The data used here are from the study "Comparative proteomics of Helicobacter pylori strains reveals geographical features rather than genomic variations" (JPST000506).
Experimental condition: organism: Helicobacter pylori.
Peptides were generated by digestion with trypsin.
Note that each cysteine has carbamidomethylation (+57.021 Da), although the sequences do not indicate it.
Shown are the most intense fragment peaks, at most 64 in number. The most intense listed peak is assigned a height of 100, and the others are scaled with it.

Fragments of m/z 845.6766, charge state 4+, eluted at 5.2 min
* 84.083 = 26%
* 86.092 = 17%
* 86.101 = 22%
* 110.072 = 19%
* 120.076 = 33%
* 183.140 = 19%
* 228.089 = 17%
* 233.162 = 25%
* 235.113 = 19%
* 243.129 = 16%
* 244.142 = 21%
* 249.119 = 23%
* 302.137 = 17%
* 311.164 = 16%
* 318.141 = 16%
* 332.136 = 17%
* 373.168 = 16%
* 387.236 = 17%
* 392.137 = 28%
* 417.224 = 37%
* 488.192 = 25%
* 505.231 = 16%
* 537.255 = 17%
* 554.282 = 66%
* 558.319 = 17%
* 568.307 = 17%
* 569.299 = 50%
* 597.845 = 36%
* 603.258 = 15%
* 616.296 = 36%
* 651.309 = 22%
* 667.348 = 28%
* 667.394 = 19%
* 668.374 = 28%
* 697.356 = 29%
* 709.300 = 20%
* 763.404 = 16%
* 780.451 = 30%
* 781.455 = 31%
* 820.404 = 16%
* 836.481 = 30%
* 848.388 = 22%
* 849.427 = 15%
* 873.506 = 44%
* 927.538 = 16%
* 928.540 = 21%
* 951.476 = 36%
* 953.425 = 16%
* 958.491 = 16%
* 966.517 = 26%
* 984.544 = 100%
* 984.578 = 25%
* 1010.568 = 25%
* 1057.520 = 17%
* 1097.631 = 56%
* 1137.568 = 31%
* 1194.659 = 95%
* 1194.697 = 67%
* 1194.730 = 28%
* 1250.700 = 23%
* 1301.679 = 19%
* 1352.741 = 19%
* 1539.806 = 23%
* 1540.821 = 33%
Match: KEDDKVEITSGVFEDFSTGTPIGFLIHNQR, probability 90%
Mods: none | Molecular formula: C150H231N39O50 | Calculated monoisotopic mass: 3378.6732 Da | Neutral mass: 3378.677 Da | Order not fixed by the main ion series: K1-D3, V6-V12, F13-F16, S17-T18, G19-T20, G23-F24, N28-R30
Fragment ions: 417.224 y3, 554.282 y4, 780.451 y6, 984.544 y8, 1097.631 y9, 1194.659 y10, 597.845 y10^2, 1352.741 y12, 1540.821 y14, 373.168 b3, 488.192 b4, 616.296 b5, 1301.679 b12, 537.255 y4-NH3, 668.374 y12-NH3^2, 697.356 b6-H2O, 110.072 imm. H